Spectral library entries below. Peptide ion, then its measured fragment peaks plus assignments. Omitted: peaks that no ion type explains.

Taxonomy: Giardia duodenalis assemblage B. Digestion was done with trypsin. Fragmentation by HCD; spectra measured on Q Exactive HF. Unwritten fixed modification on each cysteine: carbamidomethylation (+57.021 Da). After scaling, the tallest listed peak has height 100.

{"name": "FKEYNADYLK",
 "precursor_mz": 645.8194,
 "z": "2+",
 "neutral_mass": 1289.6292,
 "data": [[1031.441, 3, "b8"], [1015.471, 30, "y8"], [997.460, 5, "y8-H2O"], [886.431, 13, "y7"], [869.391, 2, "y7-NH3"], [868.376, 4, "b7"], [753.353, 1, "b6"], [723.370, 5, "y6"], [609.322, 3, "y5"], [572.289, 11, "y9 2+"], [563.778, 2, "y9-NH3 2+"], [538.285, 3, "y4"], [464.178, 3, "int. YNAD"], [423.260, 11, "y3"], [405.212, 9, "b3"], [387.199, 2, "b3-H2O"], [350.135, 2, "int. ADY"], [301.115, 2, "int. NAD"], [276.171, 13, "b2"], [260.197, 6, "y2"], [259.144, 4, "b2-NH3"], [186.087, 2, "int. NA"], [147.113, 18, "y1"], [136.076, 13, "imm. Y"], [130.087, 11, "y1-NH3"], [129.102, 100, "y1-H2O"], [120.081, 14, "imm. F"]]}
Assignment confidence: high, 99%

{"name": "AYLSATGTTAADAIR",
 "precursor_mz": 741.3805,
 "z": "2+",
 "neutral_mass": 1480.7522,
 "data": [[1134.573, 72, "y12"], [1116.563, 15, "y12-H2O"], [1047.543, 32, "y11"], [976.505, 72, "y10"], [958.492, 7, "y10-H2O"], [875.459, 69, "y9"], [818.436, 18, "y8"], [717.391, 25, "y7"], [616.339, 17, "y6"], [545.302, 10, "y5"], [488.253, 6, "b5-H2O"], [474.266, 8, "y4"], [435.223, 9, "b4"], [417.214, 12, "b4-H2O"], [359.240, 27, "y3"], [348.192, 16, "b3"], [277.154, 6, "int. YL"], [272.163, 6, "int. LSA"], [254.150, 11, "int. LSA-H2O"], [249.159, 7, "int. YL-CO"], [235.108, 100, "b2"], [207.113, 67, "a2"], [201.123, 24, "int. LS"], [183.112, 8, "int. LS-H2O"], [175.119, 29, "y1"], [173.129, 6, "int. LS-CO"], [136.076, 54, "imm. Y"]]}
Assignment confidence: high, 99%

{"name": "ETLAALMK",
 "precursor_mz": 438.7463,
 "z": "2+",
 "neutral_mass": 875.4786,
 "data": [[646.394, 8, "y6"], [533.311, 26, "y5"], [468.244, 3, "b5-H2O"], [462.274, 20, "y4"], [397.208, 8, "b4-H2O"], [391.238, 9, "y3"], [387.205, 3, "int. AALM"], [326.171, 9, "b3-H2O"], [278.153, 21, "y2"], [260.141, 4, "y2-H2O"], [256.165, 13, "int. LAA"], [245.132, 3, "int. LM"], [217.137, 13, "int. LM-CO"], [213.087, 8, "b2-H2O"], [203.102, 6, "a2"], [185.129, 8, "int. LA"], [157.133, 5, "int. LA-CO"], [147.113, 17, "y1"], [130.086, 6, "y1-NH3"], [129.102, 12, "y1-H2O"], [104.053, 7, "imm. M"], [102.055, 4, "a1"], [86.097, 100, "imm. L/I"], [84.081, 7, "imm. K-NH3"], [84.045, 3, "imm. E-H2O"], [74.061, 2, "imm. T"]]}
Assignment confidence: high, 99%

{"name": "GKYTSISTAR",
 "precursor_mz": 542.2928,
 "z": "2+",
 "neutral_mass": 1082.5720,
 "data": [[898.462, 100, "y8"], [881.439, 5, "y8-NH3"], [880.454, 10, "y8-H2O"], [735.398, 86, "y7"], [717.384, 5, "y7-H2O"], [634.352, 49, "y6"], [547.320, 15, "y5"], [533.285, 6, "precursor-H2O 2+"], [513.782, 3, "y9 2+"], [450.231, 7, "b4"], [434.236, 22, "y4"], [349.187, 30, "b3"], [347.202, 4, "y3"], [331.176, 27, "b3-H2O"], [330.177, 4, "y3-NH3"], [321.191, 6, "a3"], [265.118, 6, "int. YT"], [246.154, 4, "y2"], [186.124, 90, "b2"], [175.119, 23, "y1"], [169.097, 15, "b2-NH3"], [158.092, 4, "y1-NH3"], [136.076, 20, "imm. Y"], [112.087, 4, "imm. R-NH3"], [86.097, 18, "imm. L/I"], [84.081, 43, "imm. K-NH3"]]}
Assignment confidence: high, 99%

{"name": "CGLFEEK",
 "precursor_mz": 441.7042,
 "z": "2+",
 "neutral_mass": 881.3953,
 "data": [[722.370, 6, "y6"], [665.351, 4, "y5"], [552.269, 10, "y4"], [405.197, 4, "y3"], [387.188, 6, "y3-H2O"], [331.143, 8, "b3"], [276.155, 10, "y2"], [258.144, 11, "y2-H2O"], [218.060, 13, "b2"], [190.065, 4, "a2"], [147.113, 23, "y1"], [133.043, 19, "a1"], [130.087, 11, "y1-NH3"], [129.102, 33, "y1-H2O"], [120.081, 35, "imm. F"], [102.055, 11, "imm. E"], [86.097, 100, "imm. L/I"], [84.081, 34, "imm. K-NH3"], [84.045, 12, "imm. E-H2O"]]}
Assignment confidence: high, 99%

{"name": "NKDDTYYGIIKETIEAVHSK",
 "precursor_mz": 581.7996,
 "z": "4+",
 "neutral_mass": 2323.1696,
 "data": [[1183.543, 15, "b10"], [1141.616, 41, "y10"], [1070.489, 19, "b9"], [1013.527, 83, "y9"], [995.507, 19, "y9-H2O"], [957.396, 25, "b8"], [884.487, 60, "y8"], [794.437, 45, "y14 2+"], [785.443, 20, "y14-H2O 2+"], [783.434, 31, "y7"], [737.307, 100, "b6"], [719.296, 27, "b6-H2O"], [712.901, 61, "y13 2+"], [704.396, 16, "y13-NH3 2+"], [670.350, 93, "y6"], [652.340, 24, "y6-H2O"], [627.851, 17, "y11 2+"], [574.247, 85, "b5"], [571.311, 38, "y10 2+"], [556.233, 42, "b5-H2O"], [541.311, 87, "y5"], [523.305, 12, "y5-H2O"], [473.201, 21, "b4"], [472.277, 14, "int. IKET"], [470.271, 23, "y4"], [371.203, 74, "y3"], [353.194, 25, "y3-H2O"], [334.176, 29, "int. YGI"], [332.109, 16, "int. DDT"], [326.675, 18, "y6-H2O 2+"], [308.172, 13, "int. AVH"], [284.197, 22, "int. GII"], [243.145, 30, "b2"], [242.186, 37, "int. IK"], [234.144, 60, "y2"], [227.175, 19, "int. II"], [226.118, 34, "b2-NH3"], [225.098, 22, "int. HS"], [221.093, 16, "int. YG"], [215.139, 14, "int. TI"], [199.180, 42, "int. II-CO"], [197.128, 13, "int. TI-H2O"], [171.113, 18, "int. GI"]]}
Assignment confidence: high, 99%